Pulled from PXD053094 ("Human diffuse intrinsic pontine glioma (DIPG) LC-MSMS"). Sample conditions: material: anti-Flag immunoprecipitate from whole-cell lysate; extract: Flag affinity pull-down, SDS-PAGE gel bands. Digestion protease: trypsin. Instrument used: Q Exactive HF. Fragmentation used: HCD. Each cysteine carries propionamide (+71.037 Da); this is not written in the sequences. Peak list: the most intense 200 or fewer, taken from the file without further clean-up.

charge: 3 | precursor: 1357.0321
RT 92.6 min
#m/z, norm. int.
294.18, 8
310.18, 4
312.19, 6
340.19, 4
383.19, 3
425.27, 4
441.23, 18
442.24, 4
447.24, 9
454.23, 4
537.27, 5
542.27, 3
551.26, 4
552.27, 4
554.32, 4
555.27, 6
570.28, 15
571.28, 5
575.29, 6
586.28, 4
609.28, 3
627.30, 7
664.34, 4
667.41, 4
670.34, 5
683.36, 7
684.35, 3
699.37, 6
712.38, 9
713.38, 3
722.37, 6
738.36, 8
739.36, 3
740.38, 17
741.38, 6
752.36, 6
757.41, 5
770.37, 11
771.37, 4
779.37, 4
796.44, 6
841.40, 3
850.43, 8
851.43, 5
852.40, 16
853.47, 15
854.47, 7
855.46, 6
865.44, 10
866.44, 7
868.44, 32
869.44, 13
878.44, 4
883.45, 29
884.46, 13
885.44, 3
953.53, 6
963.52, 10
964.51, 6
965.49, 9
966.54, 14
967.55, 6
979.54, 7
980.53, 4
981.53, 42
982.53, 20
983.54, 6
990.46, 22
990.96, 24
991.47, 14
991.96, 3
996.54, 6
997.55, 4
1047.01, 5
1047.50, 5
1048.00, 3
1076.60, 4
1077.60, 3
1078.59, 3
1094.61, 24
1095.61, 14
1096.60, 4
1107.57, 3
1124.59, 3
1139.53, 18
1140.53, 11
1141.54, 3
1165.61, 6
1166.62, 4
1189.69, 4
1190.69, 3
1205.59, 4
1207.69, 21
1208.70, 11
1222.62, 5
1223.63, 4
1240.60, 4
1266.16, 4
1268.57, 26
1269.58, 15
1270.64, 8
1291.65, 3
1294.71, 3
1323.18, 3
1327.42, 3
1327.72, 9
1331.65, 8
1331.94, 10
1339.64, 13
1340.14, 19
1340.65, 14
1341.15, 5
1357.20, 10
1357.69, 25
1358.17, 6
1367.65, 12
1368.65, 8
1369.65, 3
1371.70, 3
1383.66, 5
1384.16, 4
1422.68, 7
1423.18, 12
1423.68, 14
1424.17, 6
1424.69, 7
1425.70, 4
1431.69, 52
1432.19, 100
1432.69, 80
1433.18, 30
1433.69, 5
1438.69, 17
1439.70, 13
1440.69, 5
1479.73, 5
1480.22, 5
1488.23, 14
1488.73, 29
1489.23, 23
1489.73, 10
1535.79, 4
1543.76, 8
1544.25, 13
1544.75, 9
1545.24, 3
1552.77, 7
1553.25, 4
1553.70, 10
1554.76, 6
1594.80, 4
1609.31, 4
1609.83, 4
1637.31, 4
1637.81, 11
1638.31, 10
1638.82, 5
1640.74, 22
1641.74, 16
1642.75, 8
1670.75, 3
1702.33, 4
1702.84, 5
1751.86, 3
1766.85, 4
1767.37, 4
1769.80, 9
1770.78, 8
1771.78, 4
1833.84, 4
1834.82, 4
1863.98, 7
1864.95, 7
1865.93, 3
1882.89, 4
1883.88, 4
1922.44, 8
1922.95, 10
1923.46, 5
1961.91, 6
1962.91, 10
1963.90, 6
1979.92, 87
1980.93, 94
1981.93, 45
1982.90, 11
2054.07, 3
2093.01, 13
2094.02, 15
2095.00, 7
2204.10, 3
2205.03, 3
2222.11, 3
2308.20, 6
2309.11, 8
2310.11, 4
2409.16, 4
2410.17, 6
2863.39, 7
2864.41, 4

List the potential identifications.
{"IIPTLEEGLQLPSPTATSQLPLESDAVECLNYQHYK": "very strong"}

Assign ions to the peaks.
internal IPT-18 294.18, y2 310.18, internal IPT 312.19, internal PLE 340.19, internal PSPT 383.19, b4 425.27, internal PTLE 441.23, internal PTLE iso1 442.24, y3 447.24, internal PSPTA 454.23, y8^2 570.28, y4 575.29, internal PTATSQ 586.28, internal PTLEEG 627.30, b6 667.41, y5 738.36, y5 iso1 739.36, b7 796.44, y6 852.40, b8 853.47, b8 iso1 854.47, y7 965.49, b9 966.54, b9 iso1 967.55, y16^2 990.46, y16^2 iso1 990.96, y16^2 iso2 991.47, y17^2 1047.01, y17^2 iso1 1047.50, y17^2 iso2 1048.00, b10-18 1076.60, b10-18 iso1 1077.60, b10 1094.61, b10 iso1 1095.61, y8 1139.53, y8 iso1 1140.53, y8 iso2 1141.54, b11-18 1189.69, b11-18 iso1 1190.69, b11 1207.69, b11 iso1 1208.70, y21^2 1240.60, y9 1268.57, y9 iso1 1269.58, y23^2 1339.64, y23^2 iso1 1340.14, y23^2 iso2 1340.65, y23^2 iso3 1341.15, y10 1367.65, y10 iso1 1368.65, y10 iso2 1369.65, y25-18^2 1422.68, y25-18^2 iso1 1423.18, y25-18^2 iso2 1423.68, y25^2 1431.69, y25^2 iso1 1432.19, y25^2 iso2 1432.69, y25^2 iso3 1433.18, y11 1438.69, y11 iso1 1439.70, y11 iso2 1440.69, y26-17^2 1479.73, y26-17^2 iso1 1480.22, y26^2 1488.23, y26^2 iso1 1488.73, y26^2 iso2 1489.23, y26^2 iso3 1489.73, y27-17^2 1543.76, y27-17^2 iso1 1544.25, y27-17^2 iso2 1544.75, y27-17^2 iso3 1545.24, y12 1553.70, y29^2 1637.31, y29^2 iso1 1637.81, y29^2 iso2 1638.31, y29^2 iso3 1638.82, y13 1640.74, y13 iso1 1641.74, y13 iso2 1642.75, y14 1769.80, y15 1882.89, y15 iso1 1883.88, y16-18 1961.91, y16-17 1962.91, y16-17 iso1 1963.90, y16 1979.92, y16 iso1 1980.93, y16 iso2 1981.93, y17 2093.01, y17 iso1 2094.02, y20 2409.16, y20 iso1 2410.17